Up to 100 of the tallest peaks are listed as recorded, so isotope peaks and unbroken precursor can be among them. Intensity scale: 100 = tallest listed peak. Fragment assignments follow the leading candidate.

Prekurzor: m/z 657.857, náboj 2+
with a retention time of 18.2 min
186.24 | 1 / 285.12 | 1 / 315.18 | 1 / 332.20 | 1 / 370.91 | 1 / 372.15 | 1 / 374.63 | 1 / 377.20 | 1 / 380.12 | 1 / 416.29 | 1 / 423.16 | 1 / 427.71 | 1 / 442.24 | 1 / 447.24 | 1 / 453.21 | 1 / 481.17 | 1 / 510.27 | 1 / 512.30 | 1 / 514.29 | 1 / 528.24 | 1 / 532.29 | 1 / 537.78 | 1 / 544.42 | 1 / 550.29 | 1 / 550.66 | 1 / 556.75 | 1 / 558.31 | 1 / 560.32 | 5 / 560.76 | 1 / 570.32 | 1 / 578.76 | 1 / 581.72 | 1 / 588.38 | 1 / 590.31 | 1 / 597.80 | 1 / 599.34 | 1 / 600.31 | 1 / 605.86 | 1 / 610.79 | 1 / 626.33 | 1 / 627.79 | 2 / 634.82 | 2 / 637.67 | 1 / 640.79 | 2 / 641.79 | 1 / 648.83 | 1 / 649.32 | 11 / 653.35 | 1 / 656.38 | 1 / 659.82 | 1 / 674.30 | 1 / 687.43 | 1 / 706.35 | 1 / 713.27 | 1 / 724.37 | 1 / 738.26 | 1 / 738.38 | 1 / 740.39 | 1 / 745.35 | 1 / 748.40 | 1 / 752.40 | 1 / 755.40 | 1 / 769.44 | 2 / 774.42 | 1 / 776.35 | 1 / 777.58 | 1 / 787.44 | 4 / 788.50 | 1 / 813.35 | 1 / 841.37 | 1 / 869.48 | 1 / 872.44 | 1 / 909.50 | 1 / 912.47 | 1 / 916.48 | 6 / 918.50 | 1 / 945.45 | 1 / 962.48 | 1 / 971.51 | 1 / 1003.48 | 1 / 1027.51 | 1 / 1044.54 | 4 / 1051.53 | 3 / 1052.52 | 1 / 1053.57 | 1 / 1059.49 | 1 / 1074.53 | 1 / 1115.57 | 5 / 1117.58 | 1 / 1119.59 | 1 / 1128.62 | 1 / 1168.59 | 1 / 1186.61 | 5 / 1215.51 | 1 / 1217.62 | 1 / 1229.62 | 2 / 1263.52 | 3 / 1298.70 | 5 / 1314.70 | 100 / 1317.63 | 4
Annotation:
y5 560.32
y7 787.44
y8 916.48
y9 1044.54
y10 1115.57
y11 1186.61
b7 755.40
b10 1053.57
y3-H2O 315.18
y7-H2O 769.44
y9-NH3 1027.51
y11-H2O 1168.59
b5-H2O 510.27
b7-NH3 738.38
precursor 1314.70
Potential peptides:
* KAAQEQVLNASR (very high, 99%)
Monoisotopic mass: 1313.7052 Da; Explained intensity: 59%; Backbone bonds with an ion: 7 of 11; Protein: DnaJ homolog subfamily C member 2 (DNAJC2, Q99543); Taxon: Homo sapiens; Observed mass: 1313.699 Da; Stretches of unproven order: Q6-V7, L8-A10, S11-R12

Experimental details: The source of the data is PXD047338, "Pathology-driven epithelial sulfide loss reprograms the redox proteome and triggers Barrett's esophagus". Species sampled: Homo sapiens. Conditions of this sample: material: esophageal biopsy. The digest was prepared with trypsin. These spectra were measured on timsTOF Pro 2.